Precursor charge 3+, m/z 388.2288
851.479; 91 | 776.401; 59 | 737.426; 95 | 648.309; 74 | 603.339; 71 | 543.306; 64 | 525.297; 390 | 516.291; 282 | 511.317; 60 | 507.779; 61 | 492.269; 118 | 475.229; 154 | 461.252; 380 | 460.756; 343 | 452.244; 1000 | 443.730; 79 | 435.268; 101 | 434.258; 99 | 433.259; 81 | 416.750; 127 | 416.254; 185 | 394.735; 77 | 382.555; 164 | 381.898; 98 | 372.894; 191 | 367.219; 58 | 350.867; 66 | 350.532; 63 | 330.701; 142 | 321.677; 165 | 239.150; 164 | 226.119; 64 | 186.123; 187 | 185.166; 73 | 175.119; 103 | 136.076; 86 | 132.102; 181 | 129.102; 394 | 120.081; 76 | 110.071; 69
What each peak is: 120.081 b2-NH3 2+, 132.102 y1, 239.150 b2-NH3, 330.701 b5 2+, 382.555 precursor-NH3 3+, 394.735 b6 2+, 443.730 b7-NH3 2+, 452.244 b7 2+, 507.779 b8-NH3 2+, 516.291 b8 2+
Interpretation: VRFTRQDKL
Confidence: 0.95
Modified residues: none
Elemental formula: C51H87N17O14
Mass error: +2.3 ppm
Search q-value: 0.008
Order taken from the database: V1-R5

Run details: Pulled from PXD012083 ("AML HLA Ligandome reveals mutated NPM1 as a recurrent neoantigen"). Material from Homo sapiens was analysed. Cell lysis, HLA class I capture with W6/32 or HLA-DR capture with L243 on Protein A Sepharose, acetic acid elution, MWCO filtration, C18 StageTip desalting; nanoLC-MS/MS on in-house C18 columns, Orbitrap Elite (patients) or Fusion Lumos (cell lines). Sample details: clinical group: acute myeloid leukemia; extract: HLA-bound peptides (immunoprecipitation). Measurement was carried out with no protease digestion. Fragmentation was carried out by HCD.